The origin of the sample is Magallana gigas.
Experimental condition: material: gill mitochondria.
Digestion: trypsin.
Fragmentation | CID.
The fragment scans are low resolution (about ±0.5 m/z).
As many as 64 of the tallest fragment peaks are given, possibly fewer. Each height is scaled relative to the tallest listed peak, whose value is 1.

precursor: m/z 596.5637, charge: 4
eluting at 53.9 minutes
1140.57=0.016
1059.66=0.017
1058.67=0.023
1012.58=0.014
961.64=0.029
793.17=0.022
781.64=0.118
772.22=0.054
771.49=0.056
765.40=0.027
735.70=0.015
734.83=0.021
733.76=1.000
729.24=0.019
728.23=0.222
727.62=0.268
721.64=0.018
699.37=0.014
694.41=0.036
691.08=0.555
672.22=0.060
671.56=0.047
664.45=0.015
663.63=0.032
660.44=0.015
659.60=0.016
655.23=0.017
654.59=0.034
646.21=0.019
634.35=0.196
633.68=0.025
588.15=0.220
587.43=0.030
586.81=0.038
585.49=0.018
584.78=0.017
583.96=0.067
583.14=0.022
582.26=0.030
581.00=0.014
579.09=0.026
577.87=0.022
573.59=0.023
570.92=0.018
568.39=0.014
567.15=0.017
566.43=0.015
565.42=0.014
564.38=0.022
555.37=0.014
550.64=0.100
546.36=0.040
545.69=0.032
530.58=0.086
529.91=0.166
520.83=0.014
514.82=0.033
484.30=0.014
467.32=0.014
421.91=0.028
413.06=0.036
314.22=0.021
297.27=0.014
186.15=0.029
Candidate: GQQGLDSRPGESLPPVDFDKLK (high, 99%)
Elemental formula: C104H167N29O35
Calculated monoisotopic mass: 2382.2179 Da
Bond coverage: 8 of 21
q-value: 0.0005
Precursor neutral mass: 2382.226 Da
Residues whose order the peaks leave open: G1-Q2, G4-L5, D6-R8, P9-G10, E11-L13, P15-V16, D17-K22
Matched peaks: 186.15 is b2, 314.22 is b3, 421.91 is b8^2, 514.82 is y14^3, 529.91 is y9^2, 582.26 is b6-17, 634.35 is y17^3, 663.63 is b13^2, 691.08 is y19^3, 694.41 is y12^2, 727.62 is y20-18^3, 733.76 is y20^3, 765.40 is y6, 771.49 is y14^2, 961.64 is y8, 1058.67 is y9, 1059.66 is y9+i